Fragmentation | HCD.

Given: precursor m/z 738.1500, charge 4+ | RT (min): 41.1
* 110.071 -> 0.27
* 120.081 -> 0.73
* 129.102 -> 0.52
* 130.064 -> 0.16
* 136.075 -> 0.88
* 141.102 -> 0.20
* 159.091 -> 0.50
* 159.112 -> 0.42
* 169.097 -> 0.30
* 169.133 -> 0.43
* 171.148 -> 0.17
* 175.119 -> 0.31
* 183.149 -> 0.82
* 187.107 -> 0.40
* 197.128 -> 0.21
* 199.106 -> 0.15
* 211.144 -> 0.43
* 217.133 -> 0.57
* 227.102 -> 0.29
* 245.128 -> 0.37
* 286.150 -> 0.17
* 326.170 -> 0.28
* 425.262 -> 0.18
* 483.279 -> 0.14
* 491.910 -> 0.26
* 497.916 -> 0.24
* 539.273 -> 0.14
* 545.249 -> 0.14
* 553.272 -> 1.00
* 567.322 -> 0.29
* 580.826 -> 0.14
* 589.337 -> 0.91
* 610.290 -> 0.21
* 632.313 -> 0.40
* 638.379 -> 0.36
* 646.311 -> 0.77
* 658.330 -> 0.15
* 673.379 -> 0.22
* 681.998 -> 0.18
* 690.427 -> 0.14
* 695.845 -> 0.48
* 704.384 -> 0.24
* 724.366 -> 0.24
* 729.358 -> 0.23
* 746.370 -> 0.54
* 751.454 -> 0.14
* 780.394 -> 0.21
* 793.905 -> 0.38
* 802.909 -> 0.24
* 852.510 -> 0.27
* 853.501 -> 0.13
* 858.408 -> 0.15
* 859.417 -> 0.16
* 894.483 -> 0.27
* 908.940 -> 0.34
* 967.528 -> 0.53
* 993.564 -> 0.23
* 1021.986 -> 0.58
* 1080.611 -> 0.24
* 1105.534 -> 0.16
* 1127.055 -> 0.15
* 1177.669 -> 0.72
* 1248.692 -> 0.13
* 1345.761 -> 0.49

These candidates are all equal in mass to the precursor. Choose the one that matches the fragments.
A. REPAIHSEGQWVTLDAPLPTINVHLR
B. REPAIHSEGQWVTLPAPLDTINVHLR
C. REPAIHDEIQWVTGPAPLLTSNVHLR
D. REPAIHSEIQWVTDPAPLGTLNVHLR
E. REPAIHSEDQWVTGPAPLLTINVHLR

The answer is REPAIHSEGQWVTLPAPLDTINVHLR, option B.

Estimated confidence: very strong
Fragment assignments: 110.071 [immonium H] | 141.102 [int(PA-CO)] | 159.091 [immonium W] | 169.097 [int(PA)] | 175.119 [y1] | 183.149 [int(LP-CO)] | 199.106 [int(EP-CO)] | 211.144 [int(LP)] | 227.102 [int(EP)] | 286.150 [b2] | 326.170 [int(PLD)] | 425.262 [y3] | 497.916 [b13+++] | 553.272 [b10++] | 567.322 [b5] | 580.826 [y10-NH3++] | 589.337 [y10++] | 638.379 [y5] | 646.311 [b11++] | 673.379 [y12++] | 695.845 [b12++] | 704.384 [b6] | 746.370 [b13++] | 751.454 [y6] | 793.905 [b14-H2O++] | 802.909 [b14++] | 852.510 [y7] | 967.528 [y8] | 1080.611 [y9] | 1105.534 [b10] | 1177.669 [y10] | 1248.692 [y11] | 1345.761 [y12]